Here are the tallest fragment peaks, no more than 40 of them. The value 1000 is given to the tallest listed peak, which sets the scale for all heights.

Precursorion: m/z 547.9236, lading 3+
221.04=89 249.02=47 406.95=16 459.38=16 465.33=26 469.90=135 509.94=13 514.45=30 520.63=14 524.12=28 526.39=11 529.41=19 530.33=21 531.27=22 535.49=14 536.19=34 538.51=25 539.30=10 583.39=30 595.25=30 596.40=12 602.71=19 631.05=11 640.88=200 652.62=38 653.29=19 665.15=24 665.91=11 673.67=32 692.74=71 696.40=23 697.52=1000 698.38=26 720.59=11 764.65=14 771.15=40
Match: TFLDM(ox)TLAHEREY
Conf.: 99%
Bonds covered: 4 of 12
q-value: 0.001
Precursor neutral mass: 1640.749 Da
Order taken from the database: M5-Y13
Annotation: 583.39 -> y9^2+, 640.88 -> y10^2+, 697.52 -> y11^2+, 465.33 -> y11^3+, 771.15 -> y12^2+, 249.02 -> b2, 221.04 -> a2

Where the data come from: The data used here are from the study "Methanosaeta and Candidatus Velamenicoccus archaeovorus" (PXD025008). Differential ultracentrifugation (10 000 S and 100 S), protein extraction, SDS-PAGE with 10 slices per lane, in-gel trypsin digestion, C18 ZipTip cleanup, Easy-nLC II nano-HPLC with LTQ Orbitrap Velos MS/MS. Conditions of this sample: run type: fraction series; organism: Methanosaeta and Candidatus Velamenicoccus archaeovorus (enrichment culture); material: cells; medium: methanogenic medium with limonene as carbon source; extract: 10 000 S pellet (10kS cells); fraction: gel slice 01. Peptides were produced with trypsin as the protease. MS/MS on LTQ Orbitrap Velos, fragmentation by CID. Fragment masses are of low resolution, good to about 0.5 m/z.